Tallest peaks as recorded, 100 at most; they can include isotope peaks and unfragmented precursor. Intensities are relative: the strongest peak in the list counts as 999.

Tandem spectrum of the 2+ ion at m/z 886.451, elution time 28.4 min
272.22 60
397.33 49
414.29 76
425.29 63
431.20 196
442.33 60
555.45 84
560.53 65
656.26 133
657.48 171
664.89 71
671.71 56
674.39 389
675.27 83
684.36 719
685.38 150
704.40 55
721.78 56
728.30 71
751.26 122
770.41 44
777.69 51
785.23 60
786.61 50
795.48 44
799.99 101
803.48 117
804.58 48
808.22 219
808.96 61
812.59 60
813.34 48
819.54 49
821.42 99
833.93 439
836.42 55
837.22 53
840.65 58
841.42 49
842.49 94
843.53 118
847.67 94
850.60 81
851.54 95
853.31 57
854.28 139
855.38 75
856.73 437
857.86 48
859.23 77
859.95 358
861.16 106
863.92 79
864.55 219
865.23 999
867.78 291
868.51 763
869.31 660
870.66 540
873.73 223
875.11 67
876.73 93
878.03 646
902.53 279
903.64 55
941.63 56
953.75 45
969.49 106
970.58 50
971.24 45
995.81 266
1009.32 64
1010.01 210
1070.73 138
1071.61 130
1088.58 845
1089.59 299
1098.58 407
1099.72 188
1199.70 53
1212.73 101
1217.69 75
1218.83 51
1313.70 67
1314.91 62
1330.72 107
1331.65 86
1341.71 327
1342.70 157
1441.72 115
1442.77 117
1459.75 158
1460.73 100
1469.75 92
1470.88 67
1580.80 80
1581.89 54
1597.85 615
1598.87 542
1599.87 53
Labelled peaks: 431.20 [y3+], 674.39 [y5+], 803.48 [y6+], 902.53 [y7+], 1088.58 [y9+], 1217.69 [y10+], 1330.72 [y11+], 1459.75 [y12+], 442.33 [b3+], 555.45 [b4+], 684.36 [b5+], 870.66 [b7+], 969.49 [b8+], 1098.58 [b9+], 1212.73 [b10+], 1341.71 [b11+], 1469.75 [b12+], 1597.85 [b13+], 1199.70 [y10-H2O+], 1442.77 [y12-NH3+], 425.29 [b3-NH3+], 1580.80 [b13-NH3+], 842.49 [a7+], 941.63 [a8+], 1441.72 [y12-H2O+ or a12+], 675.27 [y5+ iso1], 685.38 [b5+ iso1], 804.58 [y6+ iso1], 903.64 [y7+ iso1], 970.58 [b8+ iso1], 1089.59 [y9+ iso1], 1099.72 [b9+ iso1], 1218.83 [y10+ iso1], 1331.65 [y11+ iso1], 1342.70 [b11+ iso1], 1460.73 [y12+ iso1], 1470.88 [b12+ iso1], 1581.89 [b13-NH3+ iso1], 1598.87 [b13+ iso1]
Ranked matches:
* (cam)-VRELEGEVENEQKR, more likely than not, 70%
* another sequence or form, less likely, 30%

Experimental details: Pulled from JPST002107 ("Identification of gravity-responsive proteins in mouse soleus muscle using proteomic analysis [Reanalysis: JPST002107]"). The analysed material came from Mus musculus. The sample: strain: C57BL/6J; material: soleus muscle; treatment: hindlimb unloading. Enzymatic digestion was performed using trypsin. MS instrument: LTQ Orbitrap Elite. Low-resolution MS/MS; allow 0.5 m/z on fragment masses.